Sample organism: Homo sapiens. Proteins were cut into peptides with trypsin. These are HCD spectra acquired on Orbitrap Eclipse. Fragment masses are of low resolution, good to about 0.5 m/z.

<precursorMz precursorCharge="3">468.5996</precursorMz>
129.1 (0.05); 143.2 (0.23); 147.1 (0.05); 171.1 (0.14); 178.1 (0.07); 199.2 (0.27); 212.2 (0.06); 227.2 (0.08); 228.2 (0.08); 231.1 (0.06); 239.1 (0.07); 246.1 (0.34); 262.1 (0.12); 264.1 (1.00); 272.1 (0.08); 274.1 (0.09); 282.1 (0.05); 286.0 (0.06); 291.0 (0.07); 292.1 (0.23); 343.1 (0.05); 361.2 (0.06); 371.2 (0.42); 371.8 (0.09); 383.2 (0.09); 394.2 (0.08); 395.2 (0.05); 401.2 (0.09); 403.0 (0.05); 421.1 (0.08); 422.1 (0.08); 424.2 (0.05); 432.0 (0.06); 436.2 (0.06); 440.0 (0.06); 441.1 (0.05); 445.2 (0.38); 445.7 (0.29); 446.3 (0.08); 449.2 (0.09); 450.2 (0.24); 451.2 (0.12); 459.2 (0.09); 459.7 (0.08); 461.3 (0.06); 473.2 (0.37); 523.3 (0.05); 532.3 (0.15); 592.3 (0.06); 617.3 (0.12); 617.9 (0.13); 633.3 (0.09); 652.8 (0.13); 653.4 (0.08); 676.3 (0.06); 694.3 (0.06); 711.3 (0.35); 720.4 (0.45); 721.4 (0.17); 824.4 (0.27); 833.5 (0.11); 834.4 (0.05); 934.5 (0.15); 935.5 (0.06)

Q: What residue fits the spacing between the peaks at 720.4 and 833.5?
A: The residue matching the gap of 113.1 is leucine or isoleucine (L/I), residue mass 113.1.

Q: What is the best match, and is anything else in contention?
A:
1. VAGLETISTATGRK (confidence 0.99)

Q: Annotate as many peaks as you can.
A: {"129.1": "y(1)-H2O", "143.2": "a(2)", "147.1": "y(1)", "171.1": "b(2)", "461.3": "y(4)", "532.3": "y(5)", "617.3": "y(12)++", "633.3": "y(6)", "652.8": "y(13)++", "720.4": "y(7)", "721.4": "y(7) isotope", "833.5": "y(8)", "834.4": "y(8) isotope", "934.5": "y(9)", "935.5": "y(9) isotope"}

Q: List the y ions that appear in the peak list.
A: y1, y4, y5, y6, y7, y8, y9, y12 and y13.

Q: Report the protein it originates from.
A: Delta(14)-sterol reductase TM7SF2 (TM7SF2, O76062), residues 323 to 336.

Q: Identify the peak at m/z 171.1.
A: The ion observed at m/z 171.1 is b(2). It represents the first 2 residues (VA), charge 1+.